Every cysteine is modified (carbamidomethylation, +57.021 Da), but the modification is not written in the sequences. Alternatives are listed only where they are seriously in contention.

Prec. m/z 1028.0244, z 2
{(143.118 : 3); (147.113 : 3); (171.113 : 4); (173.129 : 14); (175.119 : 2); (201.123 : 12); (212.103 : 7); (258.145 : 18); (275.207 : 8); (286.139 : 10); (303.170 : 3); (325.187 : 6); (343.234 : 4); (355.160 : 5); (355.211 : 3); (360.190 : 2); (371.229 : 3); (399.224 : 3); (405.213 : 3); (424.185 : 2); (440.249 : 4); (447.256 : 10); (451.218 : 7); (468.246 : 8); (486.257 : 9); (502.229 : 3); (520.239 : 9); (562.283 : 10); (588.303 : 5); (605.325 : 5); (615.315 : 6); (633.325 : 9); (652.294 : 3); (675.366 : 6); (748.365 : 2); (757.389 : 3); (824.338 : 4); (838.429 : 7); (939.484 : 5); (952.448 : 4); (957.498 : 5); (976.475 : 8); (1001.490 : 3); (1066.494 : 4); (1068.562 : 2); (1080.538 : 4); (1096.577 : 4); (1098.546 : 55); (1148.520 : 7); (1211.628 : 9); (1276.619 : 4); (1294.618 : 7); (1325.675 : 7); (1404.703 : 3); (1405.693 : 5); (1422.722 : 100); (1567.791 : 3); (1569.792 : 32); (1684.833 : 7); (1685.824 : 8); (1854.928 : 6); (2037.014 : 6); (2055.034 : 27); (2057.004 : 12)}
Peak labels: 143.12 (internal LG-CO) | 147.11 (y1) | 171.11 (internal LG) | 173.13 (a2) | 201.12 (b2) | 212.10 (internal PN) | 258.15 (b3) | 275.21 (y2) | 286.14 (internal GLD) | 325.19 (internal PNL) | 343.23 (a4) | 371.23 (b4) | 399.22 (internal LGLD) | 424.19 (internal PYY) | 447.26 (y4) | 468.25 (b5-H2O) | 486.26 (b5) | 562.28 (y5) | 605.33 (a6) | 615.32 (b6-H2O) | 633.33 (b6) | 652.29 (internal PYYID) | 675.37 (y6) | 748.37 (internal PNLPYY) | 838.43 (y7) | 939.48 (b9-H2O) | 957.50 (b9) | 1001.49 (y8) | 1080.54 (y9-H2O) | 1098.55 (y9) | 1211.63 (y10) | 1325.68 (y11) | 1404.70 (y12-H2O) | 1405.69 (y12-NH3) | 1422.72 (y12) | 1569.79 (y13) | 1684.83 (y14) | 1685.82 (y14 isotope) | 1854.93 (y16) | 2055.03 (p)
Likeliest peptide: SLGLDFPNLPYYIDGDKK - 0.99
PTMs: none | Theoretical neutral mass: 2054.0361 Da | Matched intensity: 80% | Backbone bonds with an ion: 15 of 17 | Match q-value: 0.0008 | Taxon: Nematostella vectensis | Precursor neutral mass: 2054.034 Da | Order not shown by the fragments: S1-L2, G15-D16

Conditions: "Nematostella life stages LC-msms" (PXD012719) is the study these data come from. In terms of species, the sample is from Nematostella vectensis. Digestion was done with trypsin. Source instrument: Q Exactive. Multiply charged fragments may be listed at their singly charged m/z, since the data were charge-deconvoluted.